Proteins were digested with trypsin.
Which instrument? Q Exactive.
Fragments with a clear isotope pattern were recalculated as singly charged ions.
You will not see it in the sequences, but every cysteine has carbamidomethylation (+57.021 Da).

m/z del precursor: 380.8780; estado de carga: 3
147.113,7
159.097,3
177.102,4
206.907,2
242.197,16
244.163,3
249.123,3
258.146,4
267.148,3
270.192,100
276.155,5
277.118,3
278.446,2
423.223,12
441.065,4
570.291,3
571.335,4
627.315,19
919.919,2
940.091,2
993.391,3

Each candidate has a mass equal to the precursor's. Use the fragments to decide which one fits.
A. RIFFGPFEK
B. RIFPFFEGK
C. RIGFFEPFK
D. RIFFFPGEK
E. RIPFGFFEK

Option E. b and y ion matches: 4 for A, 3 for B, 2 for C, 3 for D and 7 for E.

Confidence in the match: almost certain
Interpreted peaks: 147.113 y1 | 276.155 y2 | 423.223 y3 | 570.291 y4 | 627.315 y5 | 270.192 b2 | 571.335 b5 | 258.146 y2-H2O | 242.197 a2 | 249.123 internal-FE-CO | 277.118 internal-FE